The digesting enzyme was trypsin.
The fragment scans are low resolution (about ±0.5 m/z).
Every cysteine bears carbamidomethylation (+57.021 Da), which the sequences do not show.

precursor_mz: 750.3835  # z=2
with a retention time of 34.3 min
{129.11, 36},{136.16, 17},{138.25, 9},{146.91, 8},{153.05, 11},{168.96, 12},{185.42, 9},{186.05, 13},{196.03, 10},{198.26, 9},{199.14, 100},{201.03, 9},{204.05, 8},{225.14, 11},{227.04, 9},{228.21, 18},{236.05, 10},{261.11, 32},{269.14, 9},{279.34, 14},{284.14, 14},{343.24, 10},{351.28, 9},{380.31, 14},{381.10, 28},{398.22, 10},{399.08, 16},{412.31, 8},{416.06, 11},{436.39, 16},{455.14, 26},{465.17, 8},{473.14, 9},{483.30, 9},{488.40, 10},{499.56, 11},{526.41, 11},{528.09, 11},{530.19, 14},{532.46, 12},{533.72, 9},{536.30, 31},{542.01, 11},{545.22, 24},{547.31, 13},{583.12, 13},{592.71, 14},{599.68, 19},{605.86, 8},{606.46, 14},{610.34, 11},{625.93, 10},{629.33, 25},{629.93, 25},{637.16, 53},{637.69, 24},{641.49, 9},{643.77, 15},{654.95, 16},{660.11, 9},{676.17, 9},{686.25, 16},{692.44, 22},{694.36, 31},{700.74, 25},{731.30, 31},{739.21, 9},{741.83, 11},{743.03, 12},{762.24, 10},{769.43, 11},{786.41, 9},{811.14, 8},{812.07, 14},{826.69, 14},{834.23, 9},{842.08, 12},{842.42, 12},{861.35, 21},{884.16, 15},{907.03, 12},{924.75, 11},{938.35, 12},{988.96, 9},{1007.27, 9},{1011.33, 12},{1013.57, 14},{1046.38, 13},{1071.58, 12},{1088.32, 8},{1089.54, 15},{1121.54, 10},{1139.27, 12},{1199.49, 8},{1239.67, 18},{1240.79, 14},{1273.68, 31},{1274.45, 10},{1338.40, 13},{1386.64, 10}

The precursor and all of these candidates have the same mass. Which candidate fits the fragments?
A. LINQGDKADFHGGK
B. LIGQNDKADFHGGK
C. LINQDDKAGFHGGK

Which one? B, LIGQNDKADFHGGK. Matched b and y ions: 15 for A, 18 for B and 10 for C.

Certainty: 0.99
Matched peaks: 204.05 is y2; 261.11 is y3; 398.22 is y4; 545.22 is y5; 731.30 is y7; 1273.68 is y12; 637.16 is y12²⁺; 1386.64 is y13; 227.04 is b2; 284.14 is b3; 412.31 is b4; 526.41 is b5; 769.43 is b7; 1239.67 is b11; 129.11 is y1-H2O; 186.05 is y2-H2O; 842.42 is y8-NH3; 1199.49 is y11-NH3; 199.14 is a2; 1240.79 is b11 M+1